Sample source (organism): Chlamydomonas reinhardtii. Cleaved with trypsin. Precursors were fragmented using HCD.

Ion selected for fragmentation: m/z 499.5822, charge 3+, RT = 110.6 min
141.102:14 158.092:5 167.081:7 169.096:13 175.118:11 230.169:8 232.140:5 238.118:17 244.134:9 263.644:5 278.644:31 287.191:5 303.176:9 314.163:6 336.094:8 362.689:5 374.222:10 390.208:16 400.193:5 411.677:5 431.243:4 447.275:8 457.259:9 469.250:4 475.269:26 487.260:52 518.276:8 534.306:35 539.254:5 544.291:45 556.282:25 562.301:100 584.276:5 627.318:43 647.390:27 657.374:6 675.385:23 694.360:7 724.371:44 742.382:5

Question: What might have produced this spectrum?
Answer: (tmt)-GSTSLPAS(ph)PSAGR
Posterior probability: 0.99

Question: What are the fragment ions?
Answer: 141.102 internal-PA-CO, 158.092 y1-NH3, 169.096 internal-PA, 175.118 y1, 230.169 cleaved tag, 232.140 y2, 244.134 y5(2+), 278.644 y6-H3PO4(2+), 287.191 b1, 303.176 y3, 314.163 y7-H3PO4(2+), 336.094 internal-PAS(ph), 362.689 y8-H3PO4(2+), 374.222 b2, 390.208 y4, 411.677 y8(2+), 447.275 a3, 457.259 b3-H2O, 469.250 y5-H2O, 475.269 b3, 487.260 y5, 534.306 a4, 544.291 b4-H2O, 556.282 y6-H3PO4, 562.301 b4, 627.318 y7-H3PO4, 647.390 a5, 657.374 b5-H2O, 675.385 b5, 724.371 y8-H3PO4

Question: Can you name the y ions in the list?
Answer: y1, y2, y3, y4, y5 and y8.

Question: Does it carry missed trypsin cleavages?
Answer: None present.